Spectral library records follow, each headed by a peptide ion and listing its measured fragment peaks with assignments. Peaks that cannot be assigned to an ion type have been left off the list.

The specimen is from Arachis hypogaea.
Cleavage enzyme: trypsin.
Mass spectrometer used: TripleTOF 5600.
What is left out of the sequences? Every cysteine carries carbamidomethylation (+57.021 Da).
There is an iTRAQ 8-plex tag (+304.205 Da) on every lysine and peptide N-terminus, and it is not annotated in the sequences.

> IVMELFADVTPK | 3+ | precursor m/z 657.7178
102.055 -> I=7 = immonium E
104.053 -> I=10 = immonium M
201.121 -> I=20 = int VT
261.088 -> I=9 = int ME
305.210 -> I=25 = cleaved tag
334.141 -> I=17 = int FAD
390.300 -> I=8 = a1
418.294 -> I=62 = b1
451.316 -> I=47 = y1
489.371 -> I=8 = a2
517.356 -> I=55 = b2
548.366 -> I=100 = y2
648.416 -> I=31 = b3
777.423 -> I=47 = y11^2+
777.452 -> I=94 = b4
890.525 -> I=59 = b5
1223.681 -> I=24 = b8
1437.774 -> I=15 = y10-NH3
ID confidence: firm, 99%

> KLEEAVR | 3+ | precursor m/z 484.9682
175.118 -> I=45 = y1
328.203 -> I=6 = y3-NH3
345.221 -> I=14 = y3
474.268 -> I=16 = y4
490.320 -> I=9 = b3^2+
603.307 -> I=10 = y5
716.406 -> I=28 = y6
737.501 -> I=20 = b1
850.594 -> I=7 = b2
1108.677 -> I=15 = b4
1179.722 -> I=7 = b5
1452.892 -> I=100 = parent
ID confidence: good, 95%